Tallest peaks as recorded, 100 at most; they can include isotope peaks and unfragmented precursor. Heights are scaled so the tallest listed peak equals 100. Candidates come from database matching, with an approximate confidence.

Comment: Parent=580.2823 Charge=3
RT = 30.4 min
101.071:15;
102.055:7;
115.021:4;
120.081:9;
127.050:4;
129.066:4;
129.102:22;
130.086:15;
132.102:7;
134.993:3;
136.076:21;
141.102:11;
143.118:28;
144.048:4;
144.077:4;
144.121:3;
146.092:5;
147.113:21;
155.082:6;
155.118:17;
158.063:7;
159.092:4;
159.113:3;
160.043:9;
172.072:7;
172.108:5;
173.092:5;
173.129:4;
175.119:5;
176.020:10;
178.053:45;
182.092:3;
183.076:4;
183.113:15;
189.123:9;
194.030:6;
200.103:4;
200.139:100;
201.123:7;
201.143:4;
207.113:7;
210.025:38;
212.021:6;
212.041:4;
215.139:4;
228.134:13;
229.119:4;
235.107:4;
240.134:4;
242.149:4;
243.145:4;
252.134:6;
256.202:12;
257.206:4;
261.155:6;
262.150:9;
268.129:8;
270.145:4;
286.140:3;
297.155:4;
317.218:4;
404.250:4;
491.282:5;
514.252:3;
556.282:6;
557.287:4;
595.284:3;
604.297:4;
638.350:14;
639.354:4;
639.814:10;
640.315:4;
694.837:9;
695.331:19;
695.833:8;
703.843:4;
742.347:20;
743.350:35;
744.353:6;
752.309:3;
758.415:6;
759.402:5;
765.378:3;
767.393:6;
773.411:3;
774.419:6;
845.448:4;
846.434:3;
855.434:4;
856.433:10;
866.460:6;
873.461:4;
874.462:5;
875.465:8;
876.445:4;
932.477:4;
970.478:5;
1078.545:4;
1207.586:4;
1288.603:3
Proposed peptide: (cam)-NIQAEEMVEFSSGLK
Certainty: weak, 60%
Neutral mass: 1737.825 Da
Peak identities: 147.113 is y1; 317.218 is y3; 159.113 is y3^2+; 404.250 is y4; 491.282 is y5; 638.350 is y6; 767.393 is y7; 866.460 is y8; 172.072 is b1; 129.102 is y1-H2O; 130.086 is y1-NH3; 268.129 is b2-NH3; 595.284 is b5-H2O; 144.077 is a1; 101.071 is imm(Q); 102.055 is imm(E); 120.081 is imm(F); 639.354 is y6 13C

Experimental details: Origin (species): Macrostomum lignano. Sample details: strain: DV1; material: adhesive footprints. Proteins were subjected to digestion with trypsin. The peptide ions were fragmented by HCD; the mass spectrometer was Q Exactive.